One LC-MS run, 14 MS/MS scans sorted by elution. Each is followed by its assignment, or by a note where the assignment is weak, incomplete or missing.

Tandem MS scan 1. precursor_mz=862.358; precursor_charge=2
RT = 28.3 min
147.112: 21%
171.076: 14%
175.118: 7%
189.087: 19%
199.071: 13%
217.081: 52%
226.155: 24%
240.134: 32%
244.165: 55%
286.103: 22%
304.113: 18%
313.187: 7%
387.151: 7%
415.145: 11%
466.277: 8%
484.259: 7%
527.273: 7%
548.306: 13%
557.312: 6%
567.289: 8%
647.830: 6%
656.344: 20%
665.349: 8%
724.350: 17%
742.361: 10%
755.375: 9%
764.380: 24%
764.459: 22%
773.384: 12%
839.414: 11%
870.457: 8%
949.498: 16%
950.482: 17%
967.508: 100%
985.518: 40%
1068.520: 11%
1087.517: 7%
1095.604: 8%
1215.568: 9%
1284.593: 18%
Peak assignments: no assignments
Call: no confident match

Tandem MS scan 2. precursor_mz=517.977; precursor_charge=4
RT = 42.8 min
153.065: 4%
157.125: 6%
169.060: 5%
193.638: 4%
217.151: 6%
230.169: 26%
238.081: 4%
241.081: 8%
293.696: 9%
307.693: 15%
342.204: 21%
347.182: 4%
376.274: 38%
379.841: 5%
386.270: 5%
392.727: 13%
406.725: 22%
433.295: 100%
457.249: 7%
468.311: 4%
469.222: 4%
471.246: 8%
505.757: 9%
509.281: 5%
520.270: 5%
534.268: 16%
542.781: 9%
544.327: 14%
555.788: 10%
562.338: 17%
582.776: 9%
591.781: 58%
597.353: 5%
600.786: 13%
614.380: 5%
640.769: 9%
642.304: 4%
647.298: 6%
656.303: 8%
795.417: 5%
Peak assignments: y2+ at 433.295; y1+ at 376.274; intact tag at 230.169; b5-H3PO4++ at 406.725; b4-H3PO4++ at 342.204; y3+ at 562.338; b3++ at 307.693; y3-H2O+ at 544.327; b9-H3PO4++ at 640.769; b6-H3PO4++ at 471.246; y2++ at 217.151; b3-NH3+ at 597.353; b3+ at 614.380; b1+ at 386.270; b2-NH3+ at 468.311; b1++ at 193.638
Call: (tmt)-RVES(ph)EES(ph)GDEEGK(tmt) [very high, 99%]

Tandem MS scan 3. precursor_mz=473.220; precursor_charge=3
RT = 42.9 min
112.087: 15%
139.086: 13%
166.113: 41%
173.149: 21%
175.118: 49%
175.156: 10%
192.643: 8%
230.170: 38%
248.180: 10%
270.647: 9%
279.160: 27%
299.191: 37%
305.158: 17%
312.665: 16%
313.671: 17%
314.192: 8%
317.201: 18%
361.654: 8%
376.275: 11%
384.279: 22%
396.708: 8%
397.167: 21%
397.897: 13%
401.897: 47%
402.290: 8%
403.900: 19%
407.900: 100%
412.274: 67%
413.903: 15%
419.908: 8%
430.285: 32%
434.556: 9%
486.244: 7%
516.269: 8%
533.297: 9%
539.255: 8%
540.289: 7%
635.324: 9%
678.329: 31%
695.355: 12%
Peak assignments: b2-H2O+ at 412.274; y1+ at 175.118; y2++ at 166.113; intact tag at 230.170; b2+ at 430.285; y4++ at 279.160; y6-H3PO4++ at 397.167; b1+ at 317.201; y5-H3PO4++ at 313.671; imm(R-NH3) at 112.087; y4-NH3++ at 270.647; a2+ at 402.290; y2-NH3+ at 314.192; y4-NH3+ at 540.289
Call: (tmt)-SLPS(ph)S(ph)PERR [high, 90%] or (tmt)-S(ph)LPSS(ph)PERR [very low, 5%]

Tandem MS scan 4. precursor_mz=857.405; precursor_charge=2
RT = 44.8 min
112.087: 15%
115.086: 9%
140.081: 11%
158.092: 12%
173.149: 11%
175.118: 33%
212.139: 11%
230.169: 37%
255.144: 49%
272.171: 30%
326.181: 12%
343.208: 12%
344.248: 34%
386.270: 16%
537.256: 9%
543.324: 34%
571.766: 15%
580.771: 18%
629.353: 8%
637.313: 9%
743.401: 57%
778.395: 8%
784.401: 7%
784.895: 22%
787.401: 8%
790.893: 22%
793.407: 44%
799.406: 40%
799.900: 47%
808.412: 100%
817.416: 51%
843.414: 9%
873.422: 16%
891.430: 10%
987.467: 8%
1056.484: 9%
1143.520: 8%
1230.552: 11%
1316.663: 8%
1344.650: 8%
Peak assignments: precursor-H3PO4++ at 808.412; y7+ at 743.401; y2-NH3+ at 255.144; intact tag at 230.169; y5+ at 543.324; y1+ at 175.118; y2+ at 272.171; b9-H3PO4++ at 580.771; b1+ at 386.270; b6-H3PO4+ at 873.422; imm(R-NH3) at 112.087; y3+ at 343.208; y1-NH3+ at 158.092; y3-NH3+ at 326.181; y12-H3PO4+ at 1230.552; b8-H3PO4++ at 537.256; y10-H3PO4+ at 1056.484; b10-H3PO4++ at 637.313; b11-H3PO4+ at 1344.650; b4-H3PO4+ at 629.353; y11-H3PO4+ at 1143.520; y9+ at 987.467
Call: (tmt)-RSSS(ph)EDAESLAPR [high, 85%] or (tmt)-RSS(ph)SEDAESLAPR [very low, 5%]

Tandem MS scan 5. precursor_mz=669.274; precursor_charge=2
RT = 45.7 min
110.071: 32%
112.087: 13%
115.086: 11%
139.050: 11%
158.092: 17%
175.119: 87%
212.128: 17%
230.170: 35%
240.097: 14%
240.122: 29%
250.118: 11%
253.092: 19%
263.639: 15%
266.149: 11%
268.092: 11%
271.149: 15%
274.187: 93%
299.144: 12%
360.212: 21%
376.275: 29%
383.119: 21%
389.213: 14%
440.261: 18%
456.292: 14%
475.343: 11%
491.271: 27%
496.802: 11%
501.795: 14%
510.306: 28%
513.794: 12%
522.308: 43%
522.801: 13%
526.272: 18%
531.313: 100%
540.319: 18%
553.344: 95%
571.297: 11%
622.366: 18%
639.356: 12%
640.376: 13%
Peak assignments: no assignments
Call: no confident match

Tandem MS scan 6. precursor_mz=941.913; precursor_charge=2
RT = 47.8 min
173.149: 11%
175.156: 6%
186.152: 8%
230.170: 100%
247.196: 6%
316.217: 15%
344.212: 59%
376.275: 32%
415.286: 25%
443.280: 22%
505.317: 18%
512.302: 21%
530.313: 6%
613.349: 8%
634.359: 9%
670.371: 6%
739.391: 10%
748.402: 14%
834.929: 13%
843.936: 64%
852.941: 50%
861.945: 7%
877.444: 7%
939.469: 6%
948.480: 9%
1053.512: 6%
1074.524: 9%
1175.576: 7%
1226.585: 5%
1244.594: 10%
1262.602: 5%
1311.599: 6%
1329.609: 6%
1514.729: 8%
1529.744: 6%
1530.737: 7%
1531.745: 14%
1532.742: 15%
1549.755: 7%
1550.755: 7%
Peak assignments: intact tag at 230.170; b1+ at 344.212; y1+ at 376.275; a2+ at 415.286; b2+ at 443.280; b3-H3PO4+ at 512.302; y2+ at 505.317; a1+ at 316.217; y4+ at 748.402; y8-H3PO4+ at 1074.524; y3+ at 634.359; y6+ at 948.480; b4-H3PO4+ at 613.349; y5+ at 877.444; y9-H3PO4+ at 1175.576; b5-H3PO4+ at 670.371
Call: (tmt)-NVS(ph)TGS(ph)AENEEK(tmt) [moderate, 70%] or (tmt)-NVST(ph)GS(ph)AENEEK(tmt) [very low, 30%]

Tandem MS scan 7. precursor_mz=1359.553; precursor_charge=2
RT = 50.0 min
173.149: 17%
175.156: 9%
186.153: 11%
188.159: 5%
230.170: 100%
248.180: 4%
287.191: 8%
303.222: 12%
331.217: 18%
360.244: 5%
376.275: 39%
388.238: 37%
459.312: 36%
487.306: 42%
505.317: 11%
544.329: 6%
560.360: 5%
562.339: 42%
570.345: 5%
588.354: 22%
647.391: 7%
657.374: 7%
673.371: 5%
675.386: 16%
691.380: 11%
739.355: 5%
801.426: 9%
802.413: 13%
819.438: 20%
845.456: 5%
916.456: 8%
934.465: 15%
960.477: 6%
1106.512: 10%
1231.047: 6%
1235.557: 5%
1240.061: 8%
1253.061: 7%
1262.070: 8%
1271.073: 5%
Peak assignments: intact tag at 230.170; y3+ at 562.339; b3+ at 487.306; y1+ at 376.275; b2+ at 388.238; a3+ at 459.312; b4+ at 588.354; y5+ at 819.438; b1+ at 331.217; b5+ at 675.386; y6+ at 934.465; y5-NH3+ at 802.413; a1+ at 303.222; y2+ at 505.317; y4+ at 691.380; y8+ at 1106.512; y5-H2O+ at 801.426; y6-H2O+ at 916.456; b5-H2O+ at 657.374; a5+ at 647.391; y3-H2O+ at 544.329; b8-H3PO4+ at 960.477; a4+ at 560.360; y4-H2O+ at 673.371; a2+ at 360.244; y9+ at 1235.557; b4-H2O+ at 570.345; b7-H3PO4+ at 845.456
Call: (tmt)-TGVTST(ph)SDS(ph)EEEGDDQEGEK(tmt) [low, 50%] or (tmt)-TGVTSTS(ph)DS(ph)EEEGDDQEGEK(tmt) [low, 45%]

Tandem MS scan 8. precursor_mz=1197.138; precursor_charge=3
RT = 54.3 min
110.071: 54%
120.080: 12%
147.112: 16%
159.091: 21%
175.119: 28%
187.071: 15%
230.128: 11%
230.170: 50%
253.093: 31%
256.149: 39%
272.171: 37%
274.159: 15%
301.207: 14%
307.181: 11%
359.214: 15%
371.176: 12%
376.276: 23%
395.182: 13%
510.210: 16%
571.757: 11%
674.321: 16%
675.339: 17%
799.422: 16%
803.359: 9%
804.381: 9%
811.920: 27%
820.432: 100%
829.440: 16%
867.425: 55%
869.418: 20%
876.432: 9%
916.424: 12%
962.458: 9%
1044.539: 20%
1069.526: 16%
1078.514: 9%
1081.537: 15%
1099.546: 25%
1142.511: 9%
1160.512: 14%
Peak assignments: no assignments
Call: no peptide assigned

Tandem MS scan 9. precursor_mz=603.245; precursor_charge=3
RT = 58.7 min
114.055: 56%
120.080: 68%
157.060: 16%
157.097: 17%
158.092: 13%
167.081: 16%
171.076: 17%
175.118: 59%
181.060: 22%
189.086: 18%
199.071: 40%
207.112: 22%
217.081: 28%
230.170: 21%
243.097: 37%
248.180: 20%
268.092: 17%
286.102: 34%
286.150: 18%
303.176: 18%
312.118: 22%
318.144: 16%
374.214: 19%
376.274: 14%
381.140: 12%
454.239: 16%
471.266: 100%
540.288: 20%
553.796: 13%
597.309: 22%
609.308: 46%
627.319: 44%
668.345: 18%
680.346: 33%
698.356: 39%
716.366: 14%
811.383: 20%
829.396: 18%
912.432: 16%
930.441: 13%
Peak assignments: y4+ at 471.266; imm(F) at 120.080; y1+ at 175.118; b1+ at 114.055; y6-H3PO4+ at 627.319; int ES-H2O at 199.071; y7-H3PO4+ at 698.356; b2+ at 243.097; int ES at 217.081; b3-H2O+ at 312.118; y5-H3PO4+ at 540.288; y3+ at 374.214; y8-H3PO4+ at 829.396; int ES-CO at 189.086; y2+ at 303.176; y2-NH3+ at 286.150; y4-NH3+ at 454.239; y9-H3PO4+ at 930.441; y1-NH3+ at 158.092
Call: (ac)-AESSESFTMASS(ph)PAQR [high, 95%]

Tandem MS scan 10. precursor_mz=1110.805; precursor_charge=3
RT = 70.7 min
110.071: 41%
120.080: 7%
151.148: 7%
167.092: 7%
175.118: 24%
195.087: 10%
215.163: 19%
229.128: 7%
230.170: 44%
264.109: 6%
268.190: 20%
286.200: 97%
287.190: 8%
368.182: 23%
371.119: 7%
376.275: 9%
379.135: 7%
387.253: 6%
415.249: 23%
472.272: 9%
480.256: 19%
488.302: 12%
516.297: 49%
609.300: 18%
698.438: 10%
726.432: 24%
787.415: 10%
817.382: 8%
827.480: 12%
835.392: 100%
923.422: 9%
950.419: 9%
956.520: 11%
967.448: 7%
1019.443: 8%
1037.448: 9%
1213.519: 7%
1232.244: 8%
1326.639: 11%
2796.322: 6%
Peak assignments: no assignments
Call: unknown

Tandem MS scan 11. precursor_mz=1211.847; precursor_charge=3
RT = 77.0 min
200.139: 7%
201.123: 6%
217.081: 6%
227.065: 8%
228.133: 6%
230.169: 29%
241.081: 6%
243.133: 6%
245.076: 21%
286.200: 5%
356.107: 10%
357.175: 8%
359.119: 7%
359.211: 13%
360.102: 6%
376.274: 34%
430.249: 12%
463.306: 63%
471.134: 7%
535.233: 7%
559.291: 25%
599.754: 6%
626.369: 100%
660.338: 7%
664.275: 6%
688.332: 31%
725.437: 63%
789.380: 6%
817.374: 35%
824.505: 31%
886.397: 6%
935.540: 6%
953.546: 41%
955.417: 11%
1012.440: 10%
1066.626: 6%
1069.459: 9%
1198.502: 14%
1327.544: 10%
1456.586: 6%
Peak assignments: no assignments
Call: no reliable match

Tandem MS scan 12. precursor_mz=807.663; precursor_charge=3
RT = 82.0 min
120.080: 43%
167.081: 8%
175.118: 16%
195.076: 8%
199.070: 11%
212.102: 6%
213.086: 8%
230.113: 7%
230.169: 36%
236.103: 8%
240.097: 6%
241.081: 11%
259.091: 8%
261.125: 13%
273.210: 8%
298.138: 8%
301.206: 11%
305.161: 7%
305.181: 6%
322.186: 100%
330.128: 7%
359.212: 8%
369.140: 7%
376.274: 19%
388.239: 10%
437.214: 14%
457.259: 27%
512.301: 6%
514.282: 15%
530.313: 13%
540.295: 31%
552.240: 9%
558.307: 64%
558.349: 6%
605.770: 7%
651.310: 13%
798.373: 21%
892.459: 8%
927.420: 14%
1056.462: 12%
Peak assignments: y2+ at 322.186; b4-H3PO4+ at 558.307; imm(F) at 120.080; intact tag at 230.169; b3-H2O+ at 457.259; y6+ at 798.373; y1+ at 175.118; y3+ at 437.214; y5+ at 651.310; b1+ at 301.206; int EE-H2O at 241.081; b2+ at 388.239; y4+ at 552.240; int EE at 259.091; a1+ at 273.210; int VDD at 330.128; y2-NH3+ at 305.161
Call: (tmt)-ASST(ph)PSSET(ph)QEEFVDDFR [very low, 20%] or (tmt)-ASST(ph)PSS(ph)ETQEEFVDDFR [very low, 15%] or (tmt)-ASS(ph)TPSSET(ph)QEEFVDDFR [very low, 15%] or (tmt)-ASST(ph)PS(ph)SETQEEFVDDFR [very low, 15%]

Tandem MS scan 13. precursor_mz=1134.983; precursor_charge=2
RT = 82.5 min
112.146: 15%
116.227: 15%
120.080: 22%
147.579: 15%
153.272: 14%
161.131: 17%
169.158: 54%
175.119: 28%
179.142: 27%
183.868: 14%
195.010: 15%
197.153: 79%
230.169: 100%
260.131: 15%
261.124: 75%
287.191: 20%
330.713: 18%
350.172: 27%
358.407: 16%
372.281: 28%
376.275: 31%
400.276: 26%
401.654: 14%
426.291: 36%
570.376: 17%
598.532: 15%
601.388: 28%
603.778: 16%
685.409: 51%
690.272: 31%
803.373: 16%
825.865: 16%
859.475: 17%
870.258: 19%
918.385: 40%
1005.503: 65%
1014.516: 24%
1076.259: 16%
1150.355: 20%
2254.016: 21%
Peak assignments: intact tag at 230.169; b5+ at 685.409; y1+ at 175.119; a2+ at 372.281; b2+ at 400.276; b1+ at 287.191; b4+ at 570.376
Call: (tmt)-GIGLDES(ph)ELDS(ph)EAELM(ox)R [moderate, 70%]

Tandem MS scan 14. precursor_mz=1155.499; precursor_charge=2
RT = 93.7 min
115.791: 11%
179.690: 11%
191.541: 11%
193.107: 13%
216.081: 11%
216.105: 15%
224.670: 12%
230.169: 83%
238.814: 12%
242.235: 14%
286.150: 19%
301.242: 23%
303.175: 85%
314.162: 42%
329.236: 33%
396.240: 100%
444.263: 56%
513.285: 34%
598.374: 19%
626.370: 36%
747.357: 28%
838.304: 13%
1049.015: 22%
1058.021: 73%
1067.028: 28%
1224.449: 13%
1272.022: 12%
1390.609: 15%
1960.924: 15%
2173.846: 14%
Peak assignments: y2+ at 303.175; intact tag at 230.169; b2+ at 444.263; b4-H3PO4+ at 626.370; b3-H3PO4+ at 513.285; b1+ at 329.236; y6+ at 747.357; a1+ at 301.242; y2-NH3+ at 286.150
Call: (tmt)-VDS(ph)LVS(ph)LSEEDLESDQR [low, 45%] or (tmt)-VDS(ph)LVSLS(ph)EEDLESDQR [low, 40%]

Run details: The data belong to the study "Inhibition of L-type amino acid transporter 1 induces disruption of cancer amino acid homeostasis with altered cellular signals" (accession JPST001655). The sample comes from Homo sapiens. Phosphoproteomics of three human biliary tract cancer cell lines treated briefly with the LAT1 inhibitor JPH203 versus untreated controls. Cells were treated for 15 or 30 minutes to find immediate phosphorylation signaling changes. Conditions of this sample: material: biliary tract cancer cells; strain: KKU-100; time: 15 min; extract: Fe(III)-IMAC phosphopeptide enrichment. enzyme=trypsin. The peptides were measured on Q Exactive.